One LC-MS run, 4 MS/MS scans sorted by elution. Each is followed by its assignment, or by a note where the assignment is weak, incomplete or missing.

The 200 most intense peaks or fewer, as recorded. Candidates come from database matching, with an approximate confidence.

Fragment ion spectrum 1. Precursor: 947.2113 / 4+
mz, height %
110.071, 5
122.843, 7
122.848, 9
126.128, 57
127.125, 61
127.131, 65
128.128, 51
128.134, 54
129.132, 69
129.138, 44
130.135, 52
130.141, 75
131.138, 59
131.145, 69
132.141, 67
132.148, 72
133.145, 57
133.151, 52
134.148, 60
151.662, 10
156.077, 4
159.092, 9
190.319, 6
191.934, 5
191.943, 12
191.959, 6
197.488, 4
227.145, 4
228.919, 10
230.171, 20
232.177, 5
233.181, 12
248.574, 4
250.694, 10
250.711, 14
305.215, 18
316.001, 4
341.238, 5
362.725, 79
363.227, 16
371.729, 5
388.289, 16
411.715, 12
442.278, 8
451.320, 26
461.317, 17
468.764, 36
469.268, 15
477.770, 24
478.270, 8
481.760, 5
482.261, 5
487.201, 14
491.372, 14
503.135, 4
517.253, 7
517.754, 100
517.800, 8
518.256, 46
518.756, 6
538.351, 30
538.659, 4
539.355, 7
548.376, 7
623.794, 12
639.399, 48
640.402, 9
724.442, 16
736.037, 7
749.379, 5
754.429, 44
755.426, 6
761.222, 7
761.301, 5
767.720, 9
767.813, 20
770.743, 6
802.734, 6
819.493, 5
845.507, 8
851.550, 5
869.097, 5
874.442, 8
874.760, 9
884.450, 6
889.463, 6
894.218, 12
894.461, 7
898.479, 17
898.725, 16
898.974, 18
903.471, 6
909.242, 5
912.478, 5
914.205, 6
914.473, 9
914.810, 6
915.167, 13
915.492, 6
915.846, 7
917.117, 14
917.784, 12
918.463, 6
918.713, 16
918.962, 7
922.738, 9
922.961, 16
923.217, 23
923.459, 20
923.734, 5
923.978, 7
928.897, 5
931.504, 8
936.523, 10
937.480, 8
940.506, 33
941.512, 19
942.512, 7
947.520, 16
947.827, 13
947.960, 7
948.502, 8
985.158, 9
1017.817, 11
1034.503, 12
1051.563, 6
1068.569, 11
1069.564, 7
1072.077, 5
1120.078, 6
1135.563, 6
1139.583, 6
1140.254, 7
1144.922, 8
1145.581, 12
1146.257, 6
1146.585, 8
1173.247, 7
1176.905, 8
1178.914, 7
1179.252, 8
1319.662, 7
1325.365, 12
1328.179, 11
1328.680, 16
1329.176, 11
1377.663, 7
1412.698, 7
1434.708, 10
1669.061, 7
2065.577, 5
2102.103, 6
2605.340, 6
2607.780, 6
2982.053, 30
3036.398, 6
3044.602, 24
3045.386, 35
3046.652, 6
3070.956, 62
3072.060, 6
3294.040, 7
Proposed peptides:
  (tmtpro)-RPPS(ph)PDPNTK(tmtpro)VS(ph)EEAESQQWDTSK(tmtpro) (confidence 50%)
  (tmtpro)-RPPS(ph)PDPNT(ph)K(tmtpro)VSEEAESQQWDTSK(tmtpro) (confidence 35%)
Protein's organism: Mus musculus | Neutral mass: 3784.816 Da
Assignments, taking the likeliest candidate: 126.128 -> reporter ion, 127.125 -> reporter ion, 127.131 -> reporter ion, 128.128 -> reporter ion, 128.134 -> reporter ion, 129.132 -> reporter ion, 129.138 -> reporter ion, 130.135 -> reporter ion, 130.141 -> reporter ion, 131.138 -> reporter ion, 131.145 -> reporter ion, 132.141 -> reporter ion, 132.148 -> reporter ion, 133.145 -> reporter ion, 133.151 -> reporter ion, 134.148 -> reporter ion, 159.092 -> immonium W, 305.215 -> tag ion, 362.725 -> b4-H3PO4²⁺, 363.227 -> b4-H3PO4²⁺+i, 411.715 -> b4²⁺, 451.320 -> y1, 461.317 -> b1, 468.764 -> b6-H3PO4²⁺, 469.268 -> b6-H3PO4²⁺+i, 517.754 -> b6²⁺, 518.256 -> b6²⁺+i, 518.756 -> b6²⁺+2i, 538.351 -> y2, 539.355 -> y2+i, 639.399 -> y3, 640.402 -> y3+i, 724.442 -> b4-H3PO4, 754.429 -> y4, 755.426 -> y4+i, 936.523 -> b6-H3PO4, 940.506 -> y5, 941.512 -> y5+i, 942.512 -> y5+2i, 1034.503 -> b6, 1068.569 -> y6, 1069.564 -> y6+i, 1412.698 -> y9

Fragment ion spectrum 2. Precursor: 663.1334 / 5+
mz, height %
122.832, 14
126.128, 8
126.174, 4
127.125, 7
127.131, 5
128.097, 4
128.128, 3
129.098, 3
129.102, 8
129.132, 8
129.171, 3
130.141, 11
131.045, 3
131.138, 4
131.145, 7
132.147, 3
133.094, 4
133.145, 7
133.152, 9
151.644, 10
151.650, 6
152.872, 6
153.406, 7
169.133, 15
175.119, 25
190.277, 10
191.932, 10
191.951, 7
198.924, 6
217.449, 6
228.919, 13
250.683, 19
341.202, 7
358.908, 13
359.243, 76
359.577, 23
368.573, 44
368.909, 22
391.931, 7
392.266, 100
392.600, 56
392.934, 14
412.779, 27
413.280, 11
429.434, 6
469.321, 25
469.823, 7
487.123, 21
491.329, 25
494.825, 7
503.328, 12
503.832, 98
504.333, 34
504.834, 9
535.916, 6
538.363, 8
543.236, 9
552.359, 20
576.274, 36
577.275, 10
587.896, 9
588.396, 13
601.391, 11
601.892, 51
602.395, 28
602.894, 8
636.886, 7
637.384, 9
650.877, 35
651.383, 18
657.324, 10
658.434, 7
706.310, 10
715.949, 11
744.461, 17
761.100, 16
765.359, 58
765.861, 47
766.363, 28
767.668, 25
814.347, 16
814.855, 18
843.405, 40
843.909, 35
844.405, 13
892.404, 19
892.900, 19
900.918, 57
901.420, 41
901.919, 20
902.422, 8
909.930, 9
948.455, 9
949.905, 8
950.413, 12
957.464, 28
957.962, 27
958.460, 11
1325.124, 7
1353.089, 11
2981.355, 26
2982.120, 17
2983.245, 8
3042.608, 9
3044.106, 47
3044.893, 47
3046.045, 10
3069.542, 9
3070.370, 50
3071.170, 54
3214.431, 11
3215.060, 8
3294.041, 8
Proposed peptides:
  (tmtpro)-SK(tmtpro)LS(ph)PVLDGVSELRHS(ph)FDGSAADR (confidence 95%)
Theoretical neutral mass: 3310.6245 Da | Protein's organism: Mus musculus | Neutral mass: 3310.631 Da
Assignments: 126.128 -> reporter ion, 127.125 -> reporter ion, 127.131 -> reporter ion, 128.128 -> reporter ion, 129.132 -> reporter ion, 130.141 -> reporter ion, 131.138 -> reporter ion, 131.145 -> reporter ion, 132.147 -> reporter ion, 133.145 -> reporter ion, 133.152 -> reporter ion, 175.119 -> y1, 412.779 -> b2²⁺, 413.280 -> b2²⁺+i, 469.321 -> b3²⁺, 469.823 -> b3²⁺+i, 487.123 -> internal-S(ph)FDG, 503.832 -> b4-H3PO4²⁺, 504.333 -> b4-H3PO4²⁺+i, 504.834 -> b4-H3PO4²⁺+2i, 543.236 -> y14³⁺, 552.359 -> b5-H3PO4²⁺, 576.274 -> y6, 577.275 -> y6+i, 601.892 -> b6-H3PO4²⁺, 602.395 -> b6-H3PO4²⁺+i, 602.894 -> b6-H3PO4²⁺+2i, 650.877 -> b6²⁺, 651.383 -> b6²⁺+i, 657.324 -> y12-H3PO4²⁺, 658.434 -> b7-H3PO4²⁺, 706.310 -> y12²⁺, 715.949 -> b8-H3PO4²⁺, 744.461 -> b9-H3PO4²⁺, 765.359 -> y14-H3PO4²⁺, 765.861 -> y14-H3PO4²⁺+i, 766.363 -> y14-H3PO4²⁺+2i, 814.347 -> y14²⁺, 814.855 -> y14²⁺+i, 843.405 -> y16-H3PO4²⁺, 843.909 -> y16-H3PO4²⁺+i, 844.405 -> y16-H3PO4²⁺+2i, 900.918 -> y17-H3PO4²⁺, 901.420 -> y17-H3PO4²⁺+i, 901.919 -> y17-H3PO4²⁺+2i, 902.422 -> y17-H3PO4²⁺+3i, 949.905 -> y17²⁺, 950.413 -> y17²⁺+i, 957.464 -> y18-H3PO4²⁺, 957.962 -> y18-H3PO4²⁺+i, 958.460 -> y18-H3PO4²⁺+2i

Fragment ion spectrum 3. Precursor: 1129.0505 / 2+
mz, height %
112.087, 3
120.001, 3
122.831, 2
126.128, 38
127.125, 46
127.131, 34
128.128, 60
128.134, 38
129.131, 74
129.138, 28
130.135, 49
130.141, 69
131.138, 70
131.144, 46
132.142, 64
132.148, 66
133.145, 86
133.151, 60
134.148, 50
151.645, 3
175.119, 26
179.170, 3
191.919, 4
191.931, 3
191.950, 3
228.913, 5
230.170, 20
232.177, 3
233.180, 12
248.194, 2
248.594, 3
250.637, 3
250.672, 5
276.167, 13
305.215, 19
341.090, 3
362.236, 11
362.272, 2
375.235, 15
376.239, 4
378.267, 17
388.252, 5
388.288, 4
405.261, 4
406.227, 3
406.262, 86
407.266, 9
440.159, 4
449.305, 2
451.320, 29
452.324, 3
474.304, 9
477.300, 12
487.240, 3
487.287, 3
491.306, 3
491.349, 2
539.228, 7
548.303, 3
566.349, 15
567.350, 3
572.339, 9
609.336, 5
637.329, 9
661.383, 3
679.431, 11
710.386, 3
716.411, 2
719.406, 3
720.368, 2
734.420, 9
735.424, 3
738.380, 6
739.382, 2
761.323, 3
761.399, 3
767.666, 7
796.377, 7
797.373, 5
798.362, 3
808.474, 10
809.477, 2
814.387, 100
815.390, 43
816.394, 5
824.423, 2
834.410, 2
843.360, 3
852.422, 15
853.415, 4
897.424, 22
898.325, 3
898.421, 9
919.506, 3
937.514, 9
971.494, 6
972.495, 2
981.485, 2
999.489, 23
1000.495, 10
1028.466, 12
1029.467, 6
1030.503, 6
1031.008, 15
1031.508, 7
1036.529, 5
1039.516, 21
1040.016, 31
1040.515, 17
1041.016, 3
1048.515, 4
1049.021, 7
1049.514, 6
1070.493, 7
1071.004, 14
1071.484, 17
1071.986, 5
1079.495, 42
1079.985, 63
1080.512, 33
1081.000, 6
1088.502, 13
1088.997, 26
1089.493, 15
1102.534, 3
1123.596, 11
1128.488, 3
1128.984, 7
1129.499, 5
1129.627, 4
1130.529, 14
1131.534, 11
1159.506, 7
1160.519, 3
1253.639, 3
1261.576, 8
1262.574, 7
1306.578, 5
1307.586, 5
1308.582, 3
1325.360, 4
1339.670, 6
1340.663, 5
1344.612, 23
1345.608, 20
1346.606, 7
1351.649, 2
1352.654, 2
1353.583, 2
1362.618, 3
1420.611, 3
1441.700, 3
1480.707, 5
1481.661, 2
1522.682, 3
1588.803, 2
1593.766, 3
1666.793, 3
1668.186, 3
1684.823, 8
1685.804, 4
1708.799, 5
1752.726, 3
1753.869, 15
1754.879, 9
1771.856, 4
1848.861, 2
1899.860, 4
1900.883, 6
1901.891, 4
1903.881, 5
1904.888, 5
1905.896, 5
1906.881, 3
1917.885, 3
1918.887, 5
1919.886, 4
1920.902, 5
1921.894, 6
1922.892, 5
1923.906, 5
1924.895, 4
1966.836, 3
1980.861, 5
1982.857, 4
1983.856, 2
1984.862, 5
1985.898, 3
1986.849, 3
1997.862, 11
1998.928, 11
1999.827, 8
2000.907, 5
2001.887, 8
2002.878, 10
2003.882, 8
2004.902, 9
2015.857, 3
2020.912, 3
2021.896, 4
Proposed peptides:
  (tmtpro)-TPS(ph)FTSEWEEIDK(tmtpro) (confidence 75%)
  (tmtpro)-TPSFT(ph)SEWEEIDK(tmtpro) (confidence 20%)
Protein's organism: Mus musculus | Neutral mass: 2256.086 Da
Assignments, taking the likeliest candidate: 126.128 -> reporter ion, 127.125 -> reporter ion, 127.131 -> reporter ion, 128.128 -> reporter ion, 128.134 -> reporter ion, 129.131 -> reporter ion, 129.138 -> reporter ion, 130.135 -> reporter ion, 130.141 -> reporter ion, 131.138 -> reporter ion, 131.144 -> reporter ion, 132.142 -> reporter ion, 132.148 -> reporter ion, 133.145 -> reporter ion, 133.151 -> reporter ion, 134.148 -> reporter ion, 305.215 -> tag ion, 378.267 -> a1, 406.262 -> b1, 407.266 -> b1+i, 451.320 -> y1, 452.324 -> y1+i, 566.349 -> y2, 567.350 -> y2+i, 572.339 -> b3-H3PO4, 679.431 -> y3, 719.406 -> b4-H3PO4, 808.474 -> y4, 809.477 -> y4+i, 919.506 -> y5-H2O, 937.514 -> y5, 1036.529 -> b7-H3PO4, 1123.596 -> y6, 1339.670 -> y8, 1340.663 -> y8+i, 1351.649 -> b9-H3PO4, 1352.654 -> b9-H3PO4+i, 1593.766 -> b11-H3PO4, 1708.799 -> b12-H3PO4, 1753.869 -> y12-H3PO4, 1754.879 -> y12-H3PO4+i

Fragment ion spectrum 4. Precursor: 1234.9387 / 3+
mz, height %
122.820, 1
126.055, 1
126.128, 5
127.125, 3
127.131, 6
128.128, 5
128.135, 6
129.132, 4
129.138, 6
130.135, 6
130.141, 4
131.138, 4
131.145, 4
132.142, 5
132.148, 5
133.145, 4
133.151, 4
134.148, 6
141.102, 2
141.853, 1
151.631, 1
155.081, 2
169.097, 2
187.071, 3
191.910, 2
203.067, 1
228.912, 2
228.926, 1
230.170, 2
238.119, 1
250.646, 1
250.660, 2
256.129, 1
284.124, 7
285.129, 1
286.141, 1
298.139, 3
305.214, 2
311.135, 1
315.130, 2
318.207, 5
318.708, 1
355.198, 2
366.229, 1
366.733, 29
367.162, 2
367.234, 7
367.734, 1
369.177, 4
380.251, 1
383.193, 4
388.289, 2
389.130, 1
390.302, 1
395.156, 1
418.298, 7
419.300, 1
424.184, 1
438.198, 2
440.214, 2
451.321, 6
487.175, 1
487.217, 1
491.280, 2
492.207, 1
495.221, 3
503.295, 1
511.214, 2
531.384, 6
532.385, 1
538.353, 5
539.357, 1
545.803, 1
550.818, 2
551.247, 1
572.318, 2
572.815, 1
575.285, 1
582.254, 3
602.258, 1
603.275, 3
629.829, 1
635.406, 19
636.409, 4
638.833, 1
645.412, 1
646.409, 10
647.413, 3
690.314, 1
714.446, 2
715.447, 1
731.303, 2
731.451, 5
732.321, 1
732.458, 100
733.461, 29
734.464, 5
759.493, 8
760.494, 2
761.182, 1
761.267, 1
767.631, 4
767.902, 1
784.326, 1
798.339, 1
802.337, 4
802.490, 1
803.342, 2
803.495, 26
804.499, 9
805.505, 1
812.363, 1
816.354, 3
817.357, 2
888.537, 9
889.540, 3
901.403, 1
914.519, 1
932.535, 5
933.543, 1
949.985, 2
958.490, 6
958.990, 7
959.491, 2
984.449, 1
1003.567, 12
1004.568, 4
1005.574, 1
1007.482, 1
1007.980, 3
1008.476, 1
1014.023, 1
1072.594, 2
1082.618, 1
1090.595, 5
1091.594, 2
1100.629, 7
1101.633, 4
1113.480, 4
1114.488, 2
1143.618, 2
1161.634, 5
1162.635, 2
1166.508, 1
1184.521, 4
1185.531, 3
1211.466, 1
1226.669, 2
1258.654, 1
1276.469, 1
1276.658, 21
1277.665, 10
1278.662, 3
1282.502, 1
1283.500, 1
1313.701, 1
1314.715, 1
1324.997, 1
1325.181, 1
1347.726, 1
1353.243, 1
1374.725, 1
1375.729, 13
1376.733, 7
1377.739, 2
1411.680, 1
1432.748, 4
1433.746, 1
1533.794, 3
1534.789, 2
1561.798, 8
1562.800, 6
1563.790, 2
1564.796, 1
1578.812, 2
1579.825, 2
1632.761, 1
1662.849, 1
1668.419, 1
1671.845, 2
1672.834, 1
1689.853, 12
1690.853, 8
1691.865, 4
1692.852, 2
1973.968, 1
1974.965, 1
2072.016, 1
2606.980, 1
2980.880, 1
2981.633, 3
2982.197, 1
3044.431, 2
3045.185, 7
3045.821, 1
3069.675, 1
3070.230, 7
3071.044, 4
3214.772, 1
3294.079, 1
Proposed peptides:
  (tmtpro)-LIDLEDSADVGEQPGEVGYSGS(ph)PAEAPPSK(tmtpro) (confidence 85%)
  (tmtpro)-LIDLEDSADVGEQPGEVGYS(ph)GSPAEAPPSK(tmtpro) (confidence 10%)
Theoretical neutral mass: 3701.7846 Da | Protein's organism: Mus musculus | Neutral mass: 3701.794 Da
Assignments, taking the likeliest candidate: 126.128 -> reporter ion, 127.125 -> reporter ion, 127.131 -> reporter ion, 128.128 -> reporter ion, 128.135 -> reporter ion, 129.132 -> reporter ion, 129.138 -> reporter ion, 130.135 -> reporter ion, 130.141 -> reporter ion, 131.138 -> reporter ion, 131.145 -> reporter ion, 132.142 -> reporter ion, 132.148 -> reporter ion, 133.145 -> reporter ion, 133.151 -> reporter ion, 134.148 -> reporter ion, 141.102 -> internal-PA-CO, 155.081 -> internal-PG, 169.097 -> internal-PA, 187.071 -> internal-AD, 203.067 -> internal-DS, 284.124 -> internal-PGE, 285.129 -> internal-PGE+i, 286.141 -> internal-ADV, 298.139 -> internal-PAE, 305.214 -> tag ion, 315.130 -> internal-GEQ, 318.207 -> y3²⁺, 318.708 -> y3²⁺+i, 366.733 -> y4²⁺, 367.234 -> y4²⁺+i, 367.734 -> y4²⁺+2i, 369.177 -> internal-PAEA, 383.193 -> internal-PGEV, 389.130 -> internal-DSAD, 390.302 -> a1, 418.298 -> b1, 419.300 -> b1+i, 440.214 -> internal-PGEVG, 451.321 -> y1, 531.384 -> b2, 532.385 -> b2+i, 538.353 -> y2, 539.357 -> y2+i, 550.818 -> y8²⁺, 603.275 -> internal-PGEVGY, 635.406 -> y3, 636.409 -> y3+i, 646.409 -> b3, 647.413 -> b3+i, 714.446 -> y4-H2O, 715.447 -> y4-H2O+i, 732.458 -> y4, 733.461 -> y4+i, 734.464 -> y4+2i, 759.493 -> b4, 760.494 -> b4+i, 803.495 -> y5, 804.499 -> y5+i, 805.505 -> y5+2i, 888.537 -> b5, 889.540 -> b5+i, 914.519 -> y6-H2O, 932.535 -> y6, 933.543 -> y6+i, 958.490 -> y17-H3PO4²⁺, 958.990 -> y17-H3PO4²⁺+i, 959.491 -> y17-H3PO4²⁺+2i, 1003.567 -> b6, 1004.568 -> b6+i, 1005.574 -> b6+2i, 1007.482 -> y17²⁺, 1007.980 -> y17²⁺+i, 1008.476 -> y17²⁺+2i, 1072.594 -> b7-H2O, 1082.618 -> y8-H2O, 1090.595 -> b7, 1091.594 -> b7+i, 1100.629 -> y8, 1101.633 -> y8+i, 1143.618 -> b8-H2O, 1161.634 -> b8, 1162.635 -> b8+i, 1226.669 -> y10-H3PO4, 1258.654 -> b9-H2O, 1276.658 -> b9, 1277.665 -> b9+i, 1278.662 -> b9+2i, 1313.701 -> y11-H3PO4, 1314.715 -> y11-H3PO4+i, 1347.726 -> a10, 1375.729 -> b10, 1376.733 -> b10+i, 1377.739 -> b10+2i, 1411.680 -> y11, 1432.748 -> b11, 1433.746 -> b11+i, 1533.794 -> y13-H3PO4, 1534.789 -> y13-H3PO4+i, 1561.798 -> b12, 1562.800 -> b12+i, 1563.790 -> b12+2i, 1564.796 -> b12+3i, 1671.845 -> b13-H2O, 1689.853 -> b13, 1690.853 -> b13+i, 1691.865 -> b13+2i

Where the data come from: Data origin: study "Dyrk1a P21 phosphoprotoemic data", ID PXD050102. Sample organism: Mus musculus. The study characterises knock-in mice carrying a human autism-linked Dyrk1a frameshift mutation (I48K) and tests whether early chronic lithium treatment rescues their phenotypes. Whole-brain phospho-proteomes were compared between wild-type and mutant mice, vehicle- or lithium-treated, at postnatal day 21. Only two fraction runs are deposited, so each run likely holds several conditions. The sample: material: whole brain; time: postnatal day 21; extract: phosphopeptide immunoaffinity enrichment. The digesting enzyme was trypsin. Spectra from Orbitrap Fusion, fragmentation method HCD.